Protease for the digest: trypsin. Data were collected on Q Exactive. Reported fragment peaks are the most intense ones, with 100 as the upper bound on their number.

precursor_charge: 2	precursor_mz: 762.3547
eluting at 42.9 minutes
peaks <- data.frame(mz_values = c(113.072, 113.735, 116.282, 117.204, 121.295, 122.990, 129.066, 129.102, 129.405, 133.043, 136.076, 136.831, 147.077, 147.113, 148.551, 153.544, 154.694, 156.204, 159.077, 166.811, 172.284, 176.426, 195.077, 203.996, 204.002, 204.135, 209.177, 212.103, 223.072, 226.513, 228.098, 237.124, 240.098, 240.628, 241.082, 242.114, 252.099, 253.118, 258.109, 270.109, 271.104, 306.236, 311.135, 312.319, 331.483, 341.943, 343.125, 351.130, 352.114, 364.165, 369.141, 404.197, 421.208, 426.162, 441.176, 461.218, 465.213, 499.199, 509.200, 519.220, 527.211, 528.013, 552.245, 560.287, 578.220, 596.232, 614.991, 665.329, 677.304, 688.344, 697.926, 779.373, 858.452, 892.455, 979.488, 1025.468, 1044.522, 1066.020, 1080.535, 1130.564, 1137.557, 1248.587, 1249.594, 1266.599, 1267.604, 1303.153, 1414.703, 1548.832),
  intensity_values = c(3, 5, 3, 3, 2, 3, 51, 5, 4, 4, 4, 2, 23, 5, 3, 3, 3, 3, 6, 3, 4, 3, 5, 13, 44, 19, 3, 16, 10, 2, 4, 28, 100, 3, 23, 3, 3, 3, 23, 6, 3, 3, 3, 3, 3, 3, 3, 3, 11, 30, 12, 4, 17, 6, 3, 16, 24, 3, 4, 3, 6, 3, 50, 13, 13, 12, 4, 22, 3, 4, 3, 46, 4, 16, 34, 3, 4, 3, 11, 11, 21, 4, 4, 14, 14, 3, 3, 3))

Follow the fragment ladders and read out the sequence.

In neutral form, the 2+ precursor at m/z 762.3547 has a mass of 1522.695 Da.

Series: y; read from: C-terminus; start: water plus a proton (19.018):
y1 147.113: +128.095 = K
y2 204.135: +57.022 = G
y3 364.165: +160.030 = C(+57.02)
y4 465.213: +101.048 = T
y5 552.245: +87.032 = S
y6 665.329: +113.084 = L/I
y7 779.373: +114.044 = N
y8 892.455: +113.082 = L/I
y9 979.488: +87.033 = S
y10 1080.535: +101.047 = T
y11 1137.557: +57.022 = G
y12 1266.599: +129.042 = E
MH+ - last y ion: 257.10 = a gap, perhaps A + W, or C(+57.02) + P, or E + Q

From these steps alone: {257.10}EGTSLNLSTC(cam)GK. L is written for L/I.

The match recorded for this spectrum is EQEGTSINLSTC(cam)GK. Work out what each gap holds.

EQ accounts for the 257.10 gap (calc. 257.101).
Peptide mass: 1522.693 Da (calculated).

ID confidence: confident
Peak annotations:
129.102,y1-H2O
133.043,immonium C(cam)
147.113,y1
159.077,internal-GT
204.135,y2
240.098,b2-H2O
241.082,b2-NH3
258.109,b2
364.165,y3
369.141,b3-H2O
426.162,b4-H2O
465.213,y4
527.211,b5-H2O
552.245,y5
665.329,y6
779.373,y7
892.455,y8
979.488,y9
1080.535,y10
1137.557,y11
1248.587,y12-H2O
1249.594,y12-H2O iso1
1266.599,y12
1267.604,y12 iso1